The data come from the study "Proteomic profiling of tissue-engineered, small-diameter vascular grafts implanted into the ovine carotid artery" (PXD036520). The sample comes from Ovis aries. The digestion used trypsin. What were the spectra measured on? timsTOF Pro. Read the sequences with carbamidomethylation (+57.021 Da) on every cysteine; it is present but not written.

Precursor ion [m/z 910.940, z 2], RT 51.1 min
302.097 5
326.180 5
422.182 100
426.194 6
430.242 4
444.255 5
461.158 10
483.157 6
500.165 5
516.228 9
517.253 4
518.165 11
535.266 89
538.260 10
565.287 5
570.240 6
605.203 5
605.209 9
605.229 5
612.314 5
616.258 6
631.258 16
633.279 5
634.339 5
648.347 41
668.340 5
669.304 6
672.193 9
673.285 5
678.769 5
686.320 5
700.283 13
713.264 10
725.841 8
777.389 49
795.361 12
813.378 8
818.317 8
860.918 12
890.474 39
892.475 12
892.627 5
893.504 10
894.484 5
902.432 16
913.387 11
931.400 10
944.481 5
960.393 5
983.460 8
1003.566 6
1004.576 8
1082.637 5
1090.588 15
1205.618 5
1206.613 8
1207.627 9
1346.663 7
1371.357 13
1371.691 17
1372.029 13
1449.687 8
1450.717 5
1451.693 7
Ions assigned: 422.182 is y(3)+ +CSR; 535.266 is y(4)+ +I; 648.347 is y(5)+ +I; 777.389 is y(6)+ +E; 890.474 is y(7)+ +I; 1003.566 is y(8)+ +L; 1090.588 is y(9)+ +S; 1205.618 is y(10)+ +D; 1449.687 is y(12)+ +DE; 860.918 is y(15)++ +LGT; 616.258 is b(6)+; 818.317 is b(8)+ +DS; 931.400 is b(9)+ +L; 517.253 is y(4)-H2O+; 713.264 is b(7)-H2O+; 913.387 is b(9)-H2O+; 902.432 is precursor-NH3++
Shortlist: {"[Carbamyl]-GLGTDEDSLIEIICSR": "moderate, 80%"}
Precursor neutral mass: 1819.865 Da